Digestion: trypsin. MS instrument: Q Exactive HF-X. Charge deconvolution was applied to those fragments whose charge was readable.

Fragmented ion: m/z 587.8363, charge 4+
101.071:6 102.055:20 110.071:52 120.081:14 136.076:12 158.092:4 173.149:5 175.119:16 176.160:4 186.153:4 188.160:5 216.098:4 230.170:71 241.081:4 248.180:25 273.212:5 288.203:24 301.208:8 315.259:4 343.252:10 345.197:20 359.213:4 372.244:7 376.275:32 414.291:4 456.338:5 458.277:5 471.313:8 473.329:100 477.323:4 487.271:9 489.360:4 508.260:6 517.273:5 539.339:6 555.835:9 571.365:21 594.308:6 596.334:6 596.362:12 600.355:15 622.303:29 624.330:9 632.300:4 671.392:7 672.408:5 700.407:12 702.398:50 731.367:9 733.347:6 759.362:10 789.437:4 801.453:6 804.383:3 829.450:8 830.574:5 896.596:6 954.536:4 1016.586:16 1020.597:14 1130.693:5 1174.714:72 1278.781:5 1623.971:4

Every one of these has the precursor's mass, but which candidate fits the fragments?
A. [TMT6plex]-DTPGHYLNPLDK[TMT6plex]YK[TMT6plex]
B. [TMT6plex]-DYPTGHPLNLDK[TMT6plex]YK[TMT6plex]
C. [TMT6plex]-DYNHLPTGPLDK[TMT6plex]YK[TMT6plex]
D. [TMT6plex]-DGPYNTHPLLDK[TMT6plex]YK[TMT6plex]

C = [TMT6plex]-DYNHLPTGPLDK[TMT6plex]YK[TMT6plex]. For the b and y ions, the match counts are 4 for A, 5 for B, 8 for C and 4 for D.

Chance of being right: 0.99
Assigned peaks: 110.07: immonium H | 136.08: immonium Y | 230.17: cleaved tag | 345.20: b1 | 376.28: y1 | 508.26: b2 | 539.34: y2 | 594.31: a3 | 622.30: b3 | 731.37: a4 | 759.36: b4 | 896.60: y3 | 1278.78: y7